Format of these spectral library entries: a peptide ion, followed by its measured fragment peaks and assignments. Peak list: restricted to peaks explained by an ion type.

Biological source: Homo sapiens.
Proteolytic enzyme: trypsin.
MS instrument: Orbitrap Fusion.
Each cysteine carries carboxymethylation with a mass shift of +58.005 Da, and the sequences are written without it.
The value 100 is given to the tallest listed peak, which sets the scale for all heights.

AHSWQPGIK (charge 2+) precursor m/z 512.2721
{"mz": 110.071, "i": 34} = immonium H
{"mz": 129.102, "i": 72} = y1-H2O
{"mz": 130.087, "i": 23} = y1-NH3
{"mz": 147.113, "i": 38} = y1
{"mz": 155.083, "i": 7} = int PG
{"mz": 181.109, "i": 31} = a2
{"mz": 209.104, "i": 100} = b2
{"mz": 260.198, "i": 8} = y2
{"mz": 268.168, "i": 10} = int PGI
{"mz": 278.125, "i": 17} = b3-H2O
{"mz": 296.136, "i": 20} = b3
{"mz": 317.221, "i": 8} = y3
{"mz": 414.273, "i": 98} = y4
{"mz": 467.751, "i": 24} = y8-H2O++
{"mz": 476.758, "i": 46} = y8++
{"mz": 503.271, "i": 13} = parent-H2O++
{"mz": 503.766, "i": 19} = parent-NH3++
{"mz": 539.243, "i": 10} = int HSWQ
{"mz": 610.281, "i": 13} = b5
{"mz": 728.415, "i": 24} = y6
{"mz": 764.350, "i": 9} = b7
{"mz": 815.447, "i": 88} = y7
Certainty: 99%

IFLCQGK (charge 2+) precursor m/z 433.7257
{"mz": 120.081, "i": 71} = immonium F
{"mz": 129.103, "i": 14} = y1-H2O
{"mz": 130.087, "i": 5} = y1-NH3
{"mz": 147.114, "i": 9} = y1
{"mz": 158.092, "i": 2} = int QG-CO
{"mz": 186.089, "i": 3} = int QG
{"mz": 186.125, "i": 4} = y2-H2O
{"mz": 187.110, "i": 2} = y2-NH3
{"mz": 204.136, "i": 25} = y2
{"mz": 233.166, "i": 83} = a2
{"mz": 247.113, "i": 4} = int LC-CO
{"mz": 261.162, "i": 27} = b2
{"mz": 275.108, "i": 6} = int LC
{"mz": 290.082, "i": 12} = int CQ
{"mz": 314.185, "i": 20} = y3-H2O
{"mz": 315.169, "i": 27} = y3-NH3
{"mz": 332.196, "i": 23} = y3
{"mz": 347.104, "i": 6} = int CQG
{"mz": 403.168, "i": 6} = int LCQ
{"mz": 422.177, "i": 4} = int FLC
{"mz": 460.188, "i": 3} = int LCQG
{"mz": 475.202, "i": 6} = y4-H2O
{"mz": 476.188, "i": 5} = y4-NH3
{"mz": 493.211, "i": 55} = y4
{"mz": 550.240, "i": 3} = int FLCQ
{"mz": 589.271, "i": 4} = y5-NH3
{"mz": 606.296, "i": 100} = y5
{"mz": 736.346, "i": 3} = y6-NH3
{"mz": 753.365, "i": 62} = y6
Certainty: 99%

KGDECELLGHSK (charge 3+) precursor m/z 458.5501
{"mz": 110.071, "i": 28} = immonium H
{"mz": 129.102, "i": 100} = y1-H2O
{"mz": 130.086, "i": 22} = y1-NH3
{"mz": 147.113, "i": 39} = y1
{"mz": 216.136, "i": 12} = y2-H2O
{"mz": 234.145, "i": 18} = y2
{"mz": 282.120, "i": 11} = int GHS
{"mz": 301.156, "i": 6} = b3
{"mz": 308.174, "i": 15} = int LGH
{"mz": 371.205, "i": 12} = y3
{"mz": 395.207, "i": 13} = int LGHS
{"mz": 410.218, "i": 11} = y4-H2O
{"mz": 428.228, "i": 51} = y4
{"mz": 430.196, "i": 7} = b4
{"mz": 523.305, "i": 15} = y5-H2O
{"mz": 541.314, "i": 57} = y5
{"mz": 591.211, "i": 20} = b5
{"mz": 654.396, "i": 15} = y6
{"mz": 702.243, "i": 8} = b6-H2O
{"mz": 703.225, "i": 7} = b6-NH3
{"mz": 720.257, "i": 42} = b6
{"mz": 833.340, "i": 17} = b7
Certainty: 99%

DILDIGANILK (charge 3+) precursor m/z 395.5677
{"mz": 129.102, "i": 24} = y1-H2O
{"mz": 130.086, "i": 13} = y1-NH3
{"mz": 147.113, "i": 16} = y1
{"mz": 187.145, "i": 12} = y3++
{"mz": 201.124, "i": 100} = a2
{"mz": 229.119, "i": 18} = b2
{"mz": 244.167, "i": 53} = y4++
{"mz": 843.495, "i": 11} = y8
Certainty: 95%

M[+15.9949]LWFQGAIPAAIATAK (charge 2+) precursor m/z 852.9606
{"mz": 120.081, "i": 15} = immonium F
{"mz": 129.102, "i": 14} = y1-H2O
{"mz": 159.092, "i": 70} = immonium W
{"mz": 233.132, "i": 30} = a2
{"mz": 240.135, "i": 14} = int PAA
{"mz": 261.127, "i": 26} = b2
{"mz": 319.199, "i": 12} = y3
{"mz": 383.211, "i": 19} = b3-CH4SO
{"mz": 447.209, "i": 100} = b3
{"mz": 742.451, "i": 86} = y8
{"mz": 855.532, "i": 14} = y9
{"mz": 926.571, "i": 17} = y10
{"mz": 983.597, "i": 65} = y11
{"mz": 1111.651, "i": 30} = y12
{"mz": 1258.712, "i": 42} = y13
Certainty: 99%